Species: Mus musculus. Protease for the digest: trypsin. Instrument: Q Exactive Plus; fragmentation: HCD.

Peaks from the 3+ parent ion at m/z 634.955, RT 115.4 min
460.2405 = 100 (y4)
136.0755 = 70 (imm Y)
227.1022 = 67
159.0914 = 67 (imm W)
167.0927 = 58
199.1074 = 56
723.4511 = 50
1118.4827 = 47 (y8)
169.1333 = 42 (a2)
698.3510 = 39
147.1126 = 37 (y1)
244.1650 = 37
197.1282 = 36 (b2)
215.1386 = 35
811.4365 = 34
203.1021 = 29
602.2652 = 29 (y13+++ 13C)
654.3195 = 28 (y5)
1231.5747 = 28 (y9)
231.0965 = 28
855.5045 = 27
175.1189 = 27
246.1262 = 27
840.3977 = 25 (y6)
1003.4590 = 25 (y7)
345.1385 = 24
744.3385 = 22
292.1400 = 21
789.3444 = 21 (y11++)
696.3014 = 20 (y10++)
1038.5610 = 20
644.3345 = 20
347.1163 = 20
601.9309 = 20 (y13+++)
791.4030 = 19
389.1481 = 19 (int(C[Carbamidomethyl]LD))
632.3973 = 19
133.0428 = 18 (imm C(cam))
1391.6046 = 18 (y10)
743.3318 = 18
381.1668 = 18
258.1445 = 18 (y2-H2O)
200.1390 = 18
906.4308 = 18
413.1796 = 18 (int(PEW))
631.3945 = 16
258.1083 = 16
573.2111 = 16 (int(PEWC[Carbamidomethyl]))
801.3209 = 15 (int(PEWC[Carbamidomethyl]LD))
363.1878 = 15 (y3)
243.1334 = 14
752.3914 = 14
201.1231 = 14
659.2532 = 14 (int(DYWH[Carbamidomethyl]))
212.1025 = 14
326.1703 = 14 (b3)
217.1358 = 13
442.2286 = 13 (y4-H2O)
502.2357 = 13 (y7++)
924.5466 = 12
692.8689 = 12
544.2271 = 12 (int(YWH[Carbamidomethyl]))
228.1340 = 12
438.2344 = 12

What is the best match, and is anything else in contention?
VPEWC[Carbamidomethyl]LDYWH[Carbamidomethyl]PSEK, probability 0.90